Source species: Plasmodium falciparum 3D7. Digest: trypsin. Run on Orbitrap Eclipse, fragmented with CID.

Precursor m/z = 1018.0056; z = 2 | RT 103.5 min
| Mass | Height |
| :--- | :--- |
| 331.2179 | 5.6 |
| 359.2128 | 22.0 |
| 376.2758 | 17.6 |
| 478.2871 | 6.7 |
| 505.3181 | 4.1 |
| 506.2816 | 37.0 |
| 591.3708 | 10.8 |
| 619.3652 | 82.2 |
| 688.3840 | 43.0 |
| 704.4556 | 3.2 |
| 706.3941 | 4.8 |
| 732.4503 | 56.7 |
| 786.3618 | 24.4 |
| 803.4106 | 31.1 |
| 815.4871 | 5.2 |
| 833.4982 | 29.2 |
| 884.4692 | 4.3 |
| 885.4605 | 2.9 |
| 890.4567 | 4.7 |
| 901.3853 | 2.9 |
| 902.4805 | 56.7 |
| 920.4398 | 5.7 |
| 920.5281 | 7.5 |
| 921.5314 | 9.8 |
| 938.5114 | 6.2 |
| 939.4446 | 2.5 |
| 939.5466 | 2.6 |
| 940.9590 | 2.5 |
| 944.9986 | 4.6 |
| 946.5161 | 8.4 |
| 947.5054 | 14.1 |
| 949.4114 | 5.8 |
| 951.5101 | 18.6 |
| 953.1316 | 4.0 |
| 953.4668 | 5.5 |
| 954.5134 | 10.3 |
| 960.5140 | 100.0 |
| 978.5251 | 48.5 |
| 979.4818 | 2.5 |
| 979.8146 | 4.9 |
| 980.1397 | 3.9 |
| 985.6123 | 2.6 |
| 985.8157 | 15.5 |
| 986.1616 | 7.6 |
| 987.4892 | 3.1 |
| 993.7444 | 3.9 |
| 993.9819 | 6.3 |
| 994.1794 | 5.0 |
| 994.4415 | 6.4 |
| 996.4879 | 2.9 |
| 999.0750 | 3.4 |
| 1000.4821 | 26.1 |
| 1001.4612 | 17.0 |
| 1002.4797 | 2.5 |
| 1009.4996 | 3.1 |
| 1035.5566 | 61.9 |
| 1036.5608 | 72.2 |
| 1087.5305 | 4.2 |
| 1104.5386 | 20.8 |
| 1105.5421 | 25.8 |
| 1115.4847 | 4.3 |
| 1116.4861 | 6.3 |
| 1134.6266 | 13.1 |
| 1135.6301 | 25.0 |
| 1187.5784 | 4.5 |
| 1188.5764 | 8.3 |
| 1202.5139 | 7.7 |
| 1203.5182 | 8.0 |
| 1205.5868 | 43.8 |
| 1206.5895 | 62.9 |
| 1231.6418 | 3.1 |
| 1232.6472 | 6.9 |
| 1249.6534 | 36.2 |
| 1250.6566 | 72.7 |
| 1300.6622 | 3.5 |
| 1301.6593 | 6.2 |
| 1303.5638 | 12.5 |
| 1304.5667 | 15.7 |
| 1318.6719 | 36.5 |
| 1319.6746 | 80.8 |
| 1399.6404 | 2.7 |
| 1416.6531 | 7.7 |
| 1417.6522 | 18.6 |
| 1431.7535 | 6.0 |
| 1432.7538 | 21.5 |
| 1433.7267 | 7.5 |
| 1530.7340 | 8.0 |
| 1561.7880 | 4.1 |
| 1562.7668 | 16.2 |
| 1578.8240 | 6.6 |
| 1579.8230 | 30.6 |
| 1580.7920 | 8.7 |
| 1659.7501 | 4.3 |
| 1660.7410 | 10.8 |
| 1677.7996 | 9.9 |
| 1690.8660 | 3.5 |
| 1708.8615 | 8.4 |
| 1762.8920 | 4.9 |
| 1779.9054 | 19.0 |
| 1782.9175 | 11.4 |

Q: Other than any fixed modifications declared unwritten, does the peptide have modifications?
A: Yep: a TMT 6/10/11-plex tag on the N-terminus, phosphorylation on S10 and a TMT 6/10/11-plex tag on K13.

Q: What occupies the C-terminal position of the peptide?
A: The residue is lysine (K).

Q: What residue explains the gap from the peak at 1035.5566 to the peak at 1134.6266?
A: Gap 99.0700: valine (V), residue mass 99.0684.

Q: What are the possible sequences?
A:
1) (tmt)-EFIITSDVDS(ph)NEK(tmt) (0.99)

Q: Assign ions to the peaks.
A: a1 at 331.2179, b1 at 359.2128, y1 at 376.2758, a2 at 478.2871, y2 at 505.3181, b2 at 506.2816, a3 at 591.3708, b3 at 619.3652, y4-H3PO4 at 688.3840, a4 at 704.4556, b4 at 732.4503, y4 at 786.3618, y5-H3PO4 at 803.4106, b5-H2O at 815.4871, b5 at 833.4982, y5 at 901.3853, y6-H3PO4 at 902.4805, b6 at 920.5281, precursor-NH3^2+ at 1009.4996, b7 at 1035.5566, b7 13C at 1036.5608, y8-H3PO4 at 1104.5386, y8-H3PO4 13C at 1105.5421, y7 at 1115.4847, b8 at 1134.6266, y8 at 1202.5139, y8 13C at 1203.5182, y9-H3PO4 at 1205.5868, y9-H3PO4 13C at 1206.5895, b9-H2O at 1231.6418, b9 at 1249.6534, y9 at 1303.5638, y9 13C at 1304.5667, b10-H3PO4 at 1318.6719, b10 at 1416.6531, y11-H3PO4 at 1431.7535, y12-H3PO4 at 1578.8240, b12 at 1659.7501

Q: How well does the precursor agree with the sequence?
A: Referenced to the computed m/z of 1018.0055, the error is +0.1 ppm.